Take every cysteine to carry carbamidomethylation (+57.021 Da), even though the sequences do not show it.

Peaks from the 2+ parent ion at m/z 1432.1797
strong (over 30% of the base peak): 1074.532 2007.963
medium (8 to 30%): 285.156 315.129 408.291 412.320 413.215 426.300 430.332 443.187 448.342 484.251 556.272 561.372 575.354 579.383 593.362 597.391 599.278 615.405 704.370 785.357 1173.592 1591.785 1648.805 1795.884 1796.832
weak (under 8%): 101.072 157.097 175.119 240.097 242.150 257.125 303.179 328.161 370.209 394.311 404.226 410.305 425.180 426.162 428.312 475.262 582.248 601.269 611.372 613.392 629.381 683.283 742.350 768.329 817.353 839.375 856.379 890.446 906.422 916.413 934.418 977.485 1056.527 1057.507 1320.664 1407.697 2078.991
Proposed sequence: [Carbamyl]-LQQADWAPDFGPSSFVPSWGATATGAR
Assignment confidence: 99%
Mods: carbamylation on the N-terminus
Calculated monoisotopic mass: 2862.3362 Da
Mass error: +3.0 ppm
Precursor neutral mass: 2862.345 Da
Residues whose order the peaks leave open: P8-D9, P12-S13, G20-T22, G25-A26
Peak labels: immonium Q 101.07; b1+ 157.10; y1+ 175.12; internal-QQ 257.13; b2+ 285.16; y3+ 303.18; internal-QAD 315.13; internal-QQA 328.16; y4+ 404.23; b3+ 413.22; internal-QQAD 443.19; y5+ 475.26; b4+ 484.25; b5-NH3+ 582.25; b5+ 599.28; y8+ 704.37; b6-NH3+ 768.33; b6+ 785.36; b7-NH3+ 839.38; y9+ 890.45; y10+ 977.49; y11-H2O+ 1056.53; y11-NH3+ 1057.51; y11+ 1074.53; y12+ 1173.59; y13+ 1320.66; y14+ 1407.70; y16+ 1591.79; y17+ 1648.81; y18+ 1795.88; y20+ 2007.96; y21+ 2078.99

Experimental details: This one is from Homo sapiens. The protease used was trypsin. Ion dissociation was performed by HCD.